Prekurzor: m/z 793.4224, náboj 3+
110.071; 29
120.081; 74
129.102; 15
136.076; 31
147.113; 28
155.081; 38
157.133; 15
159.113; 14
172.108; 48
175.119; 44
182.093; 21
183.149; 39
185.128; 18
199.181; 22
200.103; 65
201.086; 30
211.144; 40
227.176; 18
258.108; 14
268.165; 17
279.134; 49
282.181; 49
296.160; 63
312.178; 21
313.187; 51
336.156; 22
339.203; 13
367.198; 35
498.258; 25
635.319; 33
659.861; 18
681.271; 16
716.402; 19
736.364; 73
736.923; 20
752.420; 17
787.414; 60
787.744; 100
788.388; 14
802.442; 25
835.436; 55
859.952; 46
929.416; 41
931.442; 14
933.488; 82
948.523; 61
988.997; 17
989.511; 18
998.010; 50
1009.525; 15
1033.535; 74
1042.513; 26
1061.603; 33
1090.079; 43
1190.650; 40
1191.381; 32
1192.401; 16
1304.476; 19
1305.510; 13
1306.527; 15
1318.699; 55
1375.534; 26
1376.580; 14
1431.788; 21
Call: QALAEFDTAIQEILVTHWHR (good)
Error: +11.5 ppm
Intensity explained: 71%
Cleavages seen: 17 of 19
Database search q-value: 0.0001
Order not shown by the fragments: Q1-A2, T8-A9
Fragment assignments: 110.071 immonium H | 120.081 immonium F | 157.133 int. AL-CO | 172.108 a2 | 175.119 y1 | 182.093 b2-H2O | 185.128 int. AL | 199.181 int. IL-CO | 200.103 b2 | 201.086 int. AE | 227.176 int. IL | 258.108 int. QE | 296.160 b3-NH3 | 312.178 y2 | 313.187 b3 | 367.198 b4-NH3 | 498.258 y3 | 635.319 y4 | 659.861 y10++ | 716.402 y11++ | 736.364 y5 | 787.414 parent-H2O+++ | 787.744 parent-NH3+++ | 802.442 y13++ | 835.436 y6 | 859.952 y14++ | 933.488 y15++ | 948.523 y7 | 988.997 y16-H2O++ | 989.511 y16-NH3++ | 998.010 y16++ | 1033.535 y17++ | 1042.513 b10-H2O | 1061.603 y8 | 1090.079 y18++ | 1190.650 y9 | 1318.699 y10 | 1431.788 y11

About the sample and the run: The sample was sourced from Rattus norvegicus. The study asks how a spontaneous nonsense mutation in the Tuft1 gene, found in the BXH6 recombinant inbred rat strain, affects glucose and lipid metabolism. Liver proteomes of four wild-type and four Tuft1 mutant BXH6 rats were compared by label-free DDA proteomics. Sample details: strain: BXH6 recombinant inbred; material: liver; genotype: Tuft1 nonsense mutant. Digest: trypsin. The spectra come from Orbitrap Exploris 480, and fragmentation was by HCD.